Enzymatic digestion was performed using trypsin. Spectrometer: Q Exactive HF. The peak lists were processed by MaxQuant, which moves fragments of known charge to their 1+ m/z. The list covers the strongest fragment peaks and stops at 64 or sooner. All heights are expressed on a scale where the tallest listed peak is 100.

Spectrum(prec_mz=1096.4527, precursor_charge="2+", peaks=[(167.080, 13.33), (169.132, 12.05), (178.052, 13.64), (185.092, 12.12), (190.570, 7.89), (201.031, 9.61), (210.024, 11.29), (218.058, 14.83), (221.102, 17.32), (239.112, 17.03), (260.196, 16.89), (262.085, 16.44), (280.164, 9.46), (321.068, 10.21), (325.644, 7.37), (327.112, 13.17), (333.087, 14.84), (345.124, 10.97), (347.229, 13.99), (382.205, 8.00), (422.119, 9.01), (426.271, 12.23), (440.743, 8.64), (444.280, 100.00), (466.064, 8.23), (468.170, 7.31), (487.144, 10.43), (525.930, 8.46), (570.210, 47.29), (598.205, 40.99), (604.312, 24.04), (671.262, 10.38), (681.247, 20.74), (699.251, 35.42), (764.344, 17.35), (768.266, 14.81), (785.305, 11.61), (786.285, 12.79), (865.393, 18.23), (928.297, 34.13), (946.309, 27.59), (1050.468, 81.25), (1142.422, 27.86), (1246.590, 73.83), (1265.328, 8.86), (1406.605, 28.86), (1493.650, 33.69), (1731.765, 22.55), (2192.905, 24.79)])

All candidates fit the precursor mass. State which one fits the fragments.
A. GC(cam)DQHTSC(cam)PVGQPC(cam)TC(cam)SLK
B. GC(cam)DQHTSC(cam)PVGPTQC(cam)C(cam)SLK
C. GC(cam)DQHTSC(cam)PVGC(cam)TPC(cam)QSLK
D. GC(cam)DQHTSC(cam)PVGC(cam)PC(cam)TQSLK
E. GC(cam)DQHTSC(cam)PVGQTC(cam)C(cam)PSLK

Selected: E, GC(cam)DQHTSC(cam)PVGQTC(cam)C(cam)PSLK. How many b and y ions match? 15 for A, 14 for B, 14 for C, 14 for D and 18 for E.

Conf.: confident, 99%
Labelled peaks: [(167.080, "internal PS-H2O"), (185.092, "internal PS"), (218.058, "b2"), (221.102, "internal HT-H2O"), (239.112, "internal HT"), (260.196, "y2"), (262.085, "internal TC(cam)"), (321.068, "internal C(cam)C(cam)"), (327.112, "internal SC(cam)P-H2O"), (333.087, "b3"), (345.124, "internal SC(cam)P"), (347.229, "y3"), (422.119, "internal TC(cam)C(cam)"), (426.271, "y4-H2O"), (444.280, "y4"), (570.210, "a5"), (598.205, "b5"), (604.312, "y5"), (681.247, "b6-H2O"), (699.251, "b6"), (764.344, "y6"), (768.266, "b7-H2O"), (786.285, "b7"), (865.393, "y7"), (928.297, "b8-H2O"), (946.309, "b8"), (1050.468, "y9"), (1142.422, "b10"), (1246.590, "y11"), (1406.605, "y12"), (1493.650, "y13"), (1731.765, "y15")]